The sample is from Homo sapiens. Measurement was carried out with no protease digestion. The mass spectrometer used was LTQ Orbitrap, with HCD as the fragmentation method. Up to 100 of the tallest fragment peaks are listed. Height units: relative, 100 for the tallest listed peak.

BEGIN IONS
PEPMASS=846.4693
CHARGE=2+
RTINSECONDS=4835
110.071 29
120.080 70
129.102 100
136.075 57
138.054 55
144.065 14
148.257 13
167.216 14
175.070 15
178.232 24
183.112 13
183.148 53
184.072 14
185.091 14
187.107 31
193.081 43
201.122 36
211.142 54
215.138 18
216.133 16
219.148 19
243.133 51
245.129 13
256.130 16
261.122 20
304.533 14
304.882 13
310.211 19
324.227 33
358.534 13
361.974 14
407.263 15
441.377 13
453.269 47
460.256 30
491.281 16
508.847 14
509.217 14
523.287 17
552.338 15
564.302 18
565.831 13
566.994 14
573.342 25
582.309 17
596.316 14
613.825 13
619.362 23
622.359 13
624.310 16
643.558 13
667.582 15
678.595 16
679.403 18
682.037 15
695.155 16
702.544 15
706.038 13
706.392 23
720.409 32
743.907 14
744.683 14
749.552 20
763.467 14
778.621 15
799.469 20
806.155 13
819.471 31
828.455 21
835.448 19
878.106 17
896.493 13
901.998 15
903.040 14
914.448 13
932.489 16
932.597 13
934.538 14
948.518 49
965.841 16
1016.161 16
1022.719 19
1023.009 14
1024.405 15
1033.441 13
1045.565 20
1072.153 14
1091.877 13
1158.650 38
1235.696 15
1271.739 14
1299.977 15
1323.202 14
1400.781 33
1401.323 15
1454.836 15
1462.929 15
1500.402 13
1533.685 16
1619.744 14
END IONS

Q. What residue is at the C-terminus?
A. Serine, i.e. S.

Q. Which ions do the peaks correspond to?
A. 193.08 is y2 | 201.12 is b2 | 460.26 is b4 | 573.34 is b5 | 720.41 is b6 | 819.47 is b7 | 948.52 is b8 | 1045.57 is b9 | 523.29 is b9++ | 1158.65 is b10 | 1271.74 is b11 | 1400.78 is b12 | 175.07 is y2-H2O | 183.11 is b2-H2O | 324.23 is internal PIL | 453.27 is internal EPIL | 552.34 is internal PILEV | 120.08 is F immonium

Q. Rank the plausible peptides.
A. ISKMLFVEPILEVSS - high